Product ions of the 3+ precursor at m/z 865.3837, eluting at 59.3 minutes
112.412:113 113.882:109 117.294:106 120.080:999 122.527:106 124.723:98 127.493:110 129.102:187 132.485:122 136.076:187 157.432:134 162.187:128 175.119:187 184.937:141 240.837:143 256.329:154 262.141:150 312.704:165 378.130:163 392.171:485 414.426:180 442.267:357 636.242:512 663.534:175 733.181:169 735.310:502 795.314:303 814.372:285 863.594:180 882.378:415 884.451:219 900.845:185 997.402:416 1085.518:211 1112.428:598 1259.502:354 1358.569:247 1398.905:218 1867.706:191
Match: KEALPC[Carbamidomethyl]DFFQVFDDFVEDC[Carbamidomethyl]GR 99%
Modifications: carbamidomethylation on C6 and carbamidomethylation on C19
Formula: C115H164N28O37S2
Calculated mass: 2593.1254 Da
Error: +1.5 ppm
Share of listed intensity explained: 60%
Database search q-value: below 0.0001
Residues the ladder does not order: K1-L4, P5-D7, F8-Q10, E17-D18, C19-G20
Fragment assignments:
immonium F 120.080
y1 175.119
internal FDD 378.130
y3 392.171
b4 442.267
y5 636.242
y6 735.310
internal PC[Carbamidomethyl]DFFQ 795.314
b7 814.372
y7 882.378
y8 997.402
y9 1112.428
y10 1259.502
y11 1358.569

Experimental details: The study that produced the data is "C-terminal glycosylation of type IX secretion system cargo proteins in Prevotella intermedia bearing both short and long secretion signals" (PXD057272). This sample is of Prevotella intermedia ATCC 25611 = DSM 20706 origin. Experimental condition: strain: ATCC 25611; medium: brain-heart infusion and tryptic soy broth with hemin, vitamin K and cysteine; time: 24 h growth. The digest was prepared with trypsin. The instrument was Orbitrap Fusion Lumos.